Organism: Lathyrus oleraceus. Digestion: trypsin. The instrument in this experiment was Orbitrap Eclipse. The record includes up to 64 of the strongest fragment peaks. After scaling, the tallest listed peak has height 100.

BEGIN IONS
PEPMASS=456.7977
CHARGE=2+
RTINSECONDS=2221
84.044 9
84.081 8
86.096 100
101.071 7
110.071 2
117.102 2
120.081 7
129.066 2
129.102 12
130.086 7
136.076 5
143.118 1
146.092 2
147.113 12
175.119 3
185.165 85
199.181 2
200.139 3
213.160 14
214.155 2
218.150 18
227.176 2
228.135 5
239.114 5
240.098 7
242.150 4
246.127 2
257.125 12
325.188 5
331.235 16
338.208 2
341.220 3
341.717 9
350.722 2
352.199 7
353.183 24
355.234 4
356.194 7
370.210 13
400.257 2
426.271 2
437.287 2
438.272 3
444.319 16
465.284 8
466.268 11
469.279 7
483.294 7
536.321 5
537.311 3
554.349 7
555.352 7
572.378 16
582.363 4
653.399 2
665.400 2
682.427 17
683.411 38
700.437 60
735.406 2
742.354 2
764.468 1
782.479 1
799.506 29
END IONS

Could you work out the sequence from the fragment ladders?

A precursor at m/z 456.7977 with charge 2+ means a neutral mass of 911.581 Da.

Reading from the C-terminal end, the y series starts at water plus a proton (19.018):
y1 147.113: +128.095 = K
y2 218.150: +71.037 = A
y3 331.235: +113.085 = L/I
y4 444.319: +113.084 = L/I
y5 572.378: +128.059 = Q
y6 700.437: +128.059 = Q
y7 799.506: +99.069 = V
Gap between the last y ion and the whole peptide (MH+): 113.08 = L/I

b-ion ladder, read starting at the N-terminus, from a single proton (1.007):
b2 213.160: +212.153 = a gap that may be L/I + V (this step gives no order)
b3 341.220: +128.060 = Q
b4 469.279: +128.059 = Q
b5 582.363: +113.084 = L/I
From the final b ion to the whole peptide (MH+ minus water): 312.21 = perhaps R + R

Record: peptide IVQQLLAK, matched; mass 911.580 Da, calculated. Note that the steps do not separate L from I.

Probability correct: 0.99
Fragment matches:
86.10,imm(L/I)
185.17,a2
700.44,y6
683.41,y6-NH3
799.51,y7
218.15,y2
572.38,y5
444.32,y4
331.24,y3
213.16,b2
370.21,internal-QQL
129.10,y1-H2O
257.13,internal-QQ
147.11,y1
84.04,imm(Q-NH3)
84.08,imm(K-NH3)
555.35,y5-NH3
130.09,y1-NH3
356.19,internal-VQQ
101.07,imm(Q)
469.28,b4
483.29,internal-QQLL
228.14,internal-VQ
582.36,b5
355.23,internal-QLL
242.15,internal-QL
200.14,y2-H2O
341.22,b3
350.72,y6(2+)
400.26,y7(2+)
199.18,internal-LL-CO
426.27,internal-QLLA
227.18,internal-LL
214.16,internal-QL-CO
782.48,y7-NH3